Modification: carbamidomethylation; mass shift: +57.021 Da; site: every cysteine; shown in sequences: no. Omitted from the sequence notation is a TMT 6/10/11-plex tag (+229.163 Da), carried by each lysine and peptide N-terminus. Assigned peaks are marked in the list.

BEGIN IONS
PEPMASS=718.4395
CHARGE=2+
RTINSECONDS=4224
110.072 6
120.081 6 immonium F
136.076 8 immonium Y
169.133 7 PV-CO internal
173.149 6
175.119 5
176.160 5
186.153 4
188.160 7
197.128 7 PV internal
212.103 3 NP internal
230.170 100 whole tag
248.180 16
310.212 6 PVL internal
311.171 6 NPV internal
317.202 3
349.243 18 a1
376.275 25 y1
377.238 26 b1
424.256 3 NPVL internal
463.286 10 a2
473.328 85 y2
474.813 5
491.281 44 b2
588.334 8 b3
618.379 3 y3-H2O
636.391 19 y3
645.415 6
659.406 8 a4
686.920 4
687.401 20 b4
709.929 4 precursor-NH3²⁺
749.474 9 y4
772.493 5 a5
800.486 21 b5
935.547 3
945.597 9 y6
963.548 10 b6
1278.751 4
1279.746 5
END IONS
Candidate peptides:
1. FNPVLYPK (secure, 99%)
Modified residues: only the fixed ones
Calculated monoisotopic mass: 1434.8641 Da
Precursor mass error: +0.3 ppm
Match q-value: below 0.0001
Protein match: Rap1 GTPase-activating protein 2 (Rap1gap2, Q5SVL6)
Position in protein: 217-224

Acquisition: Organism: Mus musculus. Recorded for this sample: material: CD4+ T cell blasts; extract: streptavidin affinity purification; mixed: p110δ-AviTag vs control pull-down, unstimulated vs TCR-stimulated. The digesting enzyme was trypsin. These are HCD spectra acquired on Q Exactive Plus.